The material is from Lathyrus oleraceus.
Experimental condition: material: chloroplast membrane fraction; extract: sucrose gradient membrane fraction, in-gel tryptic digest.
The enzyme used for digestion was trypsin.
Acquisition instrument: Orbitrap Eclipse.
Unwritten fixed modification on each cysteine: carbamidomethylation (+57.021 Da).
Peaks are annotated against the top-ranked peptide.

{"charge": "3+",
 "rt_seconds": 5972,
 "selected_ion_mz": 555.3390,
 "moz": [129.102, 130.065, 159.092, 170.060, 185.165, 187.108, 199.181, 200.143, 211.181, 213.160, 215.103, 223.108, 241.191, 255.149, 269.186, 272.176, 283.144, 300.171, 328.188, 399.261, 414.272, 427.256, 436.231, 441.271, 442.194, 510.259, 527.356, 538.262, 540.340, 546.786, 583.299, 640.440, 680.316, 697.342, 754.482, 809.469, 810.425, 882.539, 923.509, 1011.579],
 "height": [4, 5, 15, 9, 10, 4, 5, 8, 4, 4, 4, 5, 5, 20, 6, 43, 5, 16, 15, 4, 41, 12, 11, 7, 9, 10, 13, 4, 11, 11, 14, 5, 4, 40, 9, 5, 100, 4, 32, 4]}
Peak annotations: y4 = 414.272, b3 = 328.188, y5 = 527.356, b4 = 427.256, b5 = 540.340, a2 = 185.165, y7 = 754.482, internal-DVLI = 441.271, y6 = 640.440, y9 = 1011.579, y8 = 882.539, a4 = 399.261, y1-H2O = 129.102, b2 = 213.160
Likeliest peptide: IVDVLIEQNIIPGIK
Confidence: 99%
Modifications: none | Elemental formula: C77H134N18O22 | Calculated monoisotopic mass: 1662.9920 Da | Error: +1.9 ppm | Matched intensity: 27% | Bonds covered: 10 of 14 | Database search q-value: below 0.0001
Another precursor seems to contribute: WLLNFGGFR (2+), giving b2 = 300.171, y4 = 436.231, y5 = 583.299, y6 = 697.342, y7 = 810.425, y8 = 923.509